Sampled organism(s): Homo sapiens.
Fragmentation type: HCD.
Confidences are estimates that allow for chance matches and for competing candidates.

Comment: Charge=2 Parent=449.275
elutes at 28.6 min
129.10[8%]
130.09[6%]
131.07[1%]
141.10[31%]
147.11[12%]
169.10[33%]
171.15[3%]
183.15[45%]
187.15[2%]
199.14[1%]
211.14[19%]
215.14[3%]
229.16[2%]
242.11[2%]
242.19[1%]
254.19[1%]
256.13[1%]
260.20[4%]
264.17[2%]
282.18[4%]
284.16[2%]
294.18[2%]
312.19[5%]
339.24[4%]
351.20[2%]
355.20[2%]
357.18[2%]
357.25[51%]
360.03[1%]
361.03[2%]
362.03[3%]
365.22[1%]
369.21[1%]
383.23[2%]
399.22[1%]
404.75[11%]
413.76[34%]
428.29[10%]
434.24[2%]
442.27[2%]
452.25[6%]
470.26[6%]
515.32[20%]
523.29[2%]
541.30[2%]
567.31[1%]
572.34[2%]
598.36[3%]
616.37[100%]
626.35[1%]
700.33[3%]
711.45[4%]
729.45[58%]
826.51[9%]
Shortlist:
* APITSAPLK | 0.99
Modified residues: none
Elemental formula: C41H72N10O12
Calculated mass: 896.5331 Da
Explained intensity: 94%
Cleavages seen: 8 of 8
Taxon: Homo sapiens
Stretches of unproven order: none
Peak annotations:
  129.10 y1-H2O
  130.09 y1-NH3
  141.10 a2
  147.11 y1
  169.10 b2
  183.15 int PI-CO
  187.15 int IT-CO
  211.14 int PI
  215.14 int IT
  242.19 y2-H2O
  254.19 a3
  256.13 int SAP
  260.20 y2
  264.17 b3-H2O
  282.18 b3
  294.18 int PIT-H2O
  312.19 int PIT
  339.24 y3-H2O
  357.18 int TSAP
  357.25 y3
  369.21 int SAPL
  383.23 b4
  399.22 int PITS
  404.75 y8-H2O(2+)
  413.76 y8(2+)
  428.29 y4
  442.27 a5
  452.25 b5-H2O
  470.26 b5
  515.32 y5
  523.29 b6-H2O
  541.30 b6
  567.31 int PITSAP
  598.36 y6-H2O
  616.37 y6
  711.45 y7-H2O
  729.45 y7
  826.51 y8